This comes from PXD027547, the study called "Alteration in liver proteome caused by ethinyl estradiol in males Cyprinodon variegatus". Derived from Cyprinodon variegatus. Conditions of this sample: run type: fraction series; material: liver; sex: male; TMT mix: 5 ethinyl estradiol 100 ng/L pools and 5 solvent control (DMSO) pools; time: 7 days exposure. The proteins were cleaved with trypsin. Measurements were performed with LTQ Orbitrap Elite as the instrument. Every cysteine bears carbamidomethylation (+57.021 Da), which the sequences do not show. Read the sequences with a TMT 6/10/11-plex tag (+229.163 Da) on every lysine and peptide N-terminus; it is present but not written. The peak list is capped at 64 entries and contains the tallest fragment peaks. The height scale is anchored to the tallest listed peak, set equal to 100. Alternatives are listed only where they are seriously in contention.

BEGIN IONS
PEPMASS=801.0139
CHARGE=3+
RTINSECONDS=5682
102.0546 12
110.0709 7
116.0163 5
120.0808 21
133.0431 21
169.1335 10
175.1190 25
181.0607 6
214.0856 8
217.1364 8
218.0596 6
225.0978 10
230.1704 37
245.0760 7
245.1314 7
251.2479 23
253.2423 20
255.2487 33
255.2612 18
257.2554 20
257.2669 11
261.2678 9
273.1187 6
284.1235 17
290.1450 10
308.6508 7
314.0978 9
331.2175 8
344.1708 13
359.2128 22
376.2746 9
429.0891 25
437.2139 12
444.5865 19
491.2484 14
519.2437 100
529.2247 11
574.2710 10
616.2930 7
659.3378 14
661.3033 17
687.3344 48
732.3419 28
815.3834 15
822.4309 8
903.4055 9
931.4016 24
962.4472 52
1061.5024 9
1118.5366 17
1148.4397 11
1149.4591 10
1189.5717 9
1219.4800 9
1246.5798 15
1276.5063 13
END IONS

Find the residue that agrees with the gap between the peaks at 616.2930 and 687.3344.
Gap of 71.0414 observed, consistent with residue mass 71.0371 for alanine (A).

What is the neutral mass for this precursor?
Computed: 2400.020 Da. Method: (m/z − 1.00728) × 3.

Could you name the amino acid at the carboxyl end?
R, that is, arginine.

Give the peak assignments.
175.12,y1
290.15,y2
437.21,y3
574.27,y4
661.30,y5
732.34,y6
359.21,b1
519.24,b2
616.29,b3
687.33,b4
931.40,b6
1148.44,b8
1219.48,b9
1276.51,b10
273.12,y2-NH3
815.38,y7-CH4SO
962.45,y8-CH4SO
1118.54,y10-CH4SO
1189.57,y11-CH4SO
331.22,a1
491.25,a2
659.34,a4
903.41,a6
218.06,internal CG
225.10,internal SH
245.08,internal DE
284.12,internal PAD
102.05,Imm-E
110.07,Imm-H
120.08,Imm-F
133.04,Imm-C(cam)
230.17,intact tag

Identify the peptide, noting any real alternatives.
ECPADECGAGVFM(ox)ASHFDR
Confidence: 0.99
Close rivals: none found